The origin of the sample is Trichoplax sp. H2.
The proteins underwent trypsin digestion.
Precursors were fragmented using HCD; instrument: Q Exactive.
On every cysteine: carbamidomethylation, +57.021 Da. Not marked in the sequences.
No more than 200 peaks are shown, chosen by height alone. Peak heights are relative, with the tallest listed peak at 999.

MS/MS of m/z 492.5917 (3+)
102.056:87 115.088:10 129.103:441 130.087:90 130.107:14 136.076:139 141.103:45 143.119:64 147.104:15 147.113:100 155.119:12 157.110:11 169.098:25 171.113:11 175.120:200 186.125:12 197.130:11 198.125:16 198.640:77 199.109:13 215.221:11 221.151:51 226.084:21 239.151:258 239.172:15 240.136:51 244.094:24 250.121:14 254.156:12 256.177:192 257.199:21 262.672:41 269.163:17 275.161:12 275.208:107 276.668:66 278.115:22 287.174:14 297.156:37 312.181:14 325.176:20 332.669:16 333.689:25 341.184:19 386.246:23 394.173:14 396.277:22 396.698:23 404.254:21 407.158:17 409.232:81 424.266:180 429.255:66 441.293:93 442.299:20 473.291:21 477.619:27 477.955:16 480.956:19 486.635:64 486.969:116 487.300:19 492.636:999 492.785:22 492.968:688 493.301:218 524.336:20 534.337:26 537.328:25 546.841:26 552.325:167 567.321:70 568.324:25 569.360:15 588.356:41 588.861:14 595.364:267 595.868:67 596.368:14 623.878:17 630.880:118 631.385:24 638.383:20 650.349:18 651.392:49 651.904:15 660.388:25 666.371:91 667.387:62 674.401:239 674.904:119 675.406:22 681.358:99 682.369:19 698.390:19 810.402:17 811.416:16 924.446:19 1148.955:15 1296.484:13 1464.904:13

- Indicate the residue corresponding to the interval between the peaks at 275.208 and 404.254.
  Gap: 129.046 | Match: glutamate (E) | Residue mass: 129.043

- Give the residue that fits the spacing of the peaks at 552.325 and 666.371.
  That is a gap of 114.046, so it matches asparagine (N) (residue mass 114.043).

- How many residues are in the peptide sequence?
  Length: 12 residues.

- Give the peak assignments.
  102.06 imm(E), 129.10 y1-H2O, 130.09 y1-NH3, 130.11 y1-H2O isotope, 136.08 imm(Y), 147.11 y1, 239.15 b2-NH3, 256.18 b2, 257.20 y2-H2O, 275.21 y2, 276.67 b5++, 297.16 int PAQ, 325.18 b6-NH3++, 332.67 y5-NH3++, 333.69 b6++, 341.18 y5++, 386.25 y3-H2O, 396.70 y6-H2O++, 404.25 y3, 407.16 int ENY, 424.27 b4, 524.34 a5, 552.33 b5, 567.32 y4, 568.32 y4 isotope, 666.37 b6, 681.36 y5, 810.40 y6, 924.45 y7

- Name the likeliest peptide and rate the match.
  VRPAQNENYEKK
Estimated confidence: 0.99

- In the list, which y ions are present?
  y1, y2, y3, y4, y5, y6 and y7.

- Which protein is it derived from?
  FERM domain-containing protein (TRIADDRAFT_64069, B3S275, Trichoplax adhaerens), residues 213 to 224.

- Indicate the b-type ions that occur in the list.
  b2, b4, b5 and b6.

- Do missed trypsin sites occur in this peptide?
  1 altogether: after K11.